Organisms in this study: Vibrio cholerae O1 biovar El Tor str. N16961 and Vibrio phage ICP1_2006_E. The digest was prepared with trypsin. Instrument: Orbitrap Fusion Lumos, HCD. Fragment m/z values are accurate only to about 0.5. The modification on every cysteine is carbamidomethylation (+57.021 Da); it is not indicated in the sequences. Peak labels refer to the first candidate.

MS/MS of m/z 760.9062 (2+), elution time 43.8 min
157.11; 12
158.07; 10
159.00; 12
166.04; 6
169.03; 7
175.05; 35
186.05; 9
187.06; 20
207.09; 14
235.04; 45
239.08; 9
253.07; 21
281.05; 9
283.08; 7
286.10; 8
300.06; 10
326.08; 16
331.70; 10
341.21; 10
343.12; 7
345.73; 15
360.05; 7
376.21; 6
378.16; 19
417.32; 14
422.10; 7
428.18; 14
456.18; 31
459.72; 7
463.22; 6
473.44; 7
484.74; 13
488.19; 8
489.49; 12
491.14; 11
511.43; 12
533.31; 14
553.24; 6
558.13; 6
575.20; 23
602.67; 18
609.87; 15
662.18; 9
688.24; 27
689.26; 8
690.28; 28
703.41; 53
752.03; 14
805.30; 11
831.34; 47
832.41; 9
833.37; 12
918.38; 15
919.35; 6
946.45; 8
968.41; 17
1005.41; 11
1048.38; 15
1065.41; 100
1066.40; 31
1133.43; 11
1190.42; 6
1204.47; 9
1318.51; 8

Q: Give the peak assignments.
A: 157.11 -> y1-H2O; 159.00 -> a2; 169.03 -> b2-H2O; 175.05 -> y1; 187.06 -> b2; 283.08 -> b3-NH3; 286.10 -> y2-NH3; 300.06 -> b3; 343.12 -> y3-NH3; 345.73 -> b6++; 360.05 -> y3; 417.32 -> b7++; 428.18 -> a4; 456.18 -> b4; 484.74 -> y8++; 488.19 -> y4; 533.31 -> y9++; 553.24 -> b5; 558.13 -> y5-NH3; 575.20 -> y5; 609.87 -> b11++; 688.24 -> y6; 689.26 -> y6 isotope; 690.28 -> b6; 703.41 -> y12++; 752.03 -> p-H2O++; 805.30 -> a7; 831.34 -> y7; 832.41 -> y7 isotope; 833.37 -> b7; 946.45 -> b8; 968.41 -> y8; 1065.41 -> y9; 1066.40 -> y9 isotope

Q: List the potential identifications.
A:
#1 DALRPHE(+14.02)LSQGQR, probability 0.90

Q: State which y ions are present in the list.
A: y1, y3, y4, y5, y6, y7, y8, y9 and y12.

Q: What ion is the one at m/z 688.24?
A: The ion at m/z 688.24 is y6, corresponding to the last 6 residues (LSQGQR), charge 1+.

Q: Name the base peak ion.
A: m/z 1065.41: y9, the last 9 residues (PHELSQGQR), charge 1+.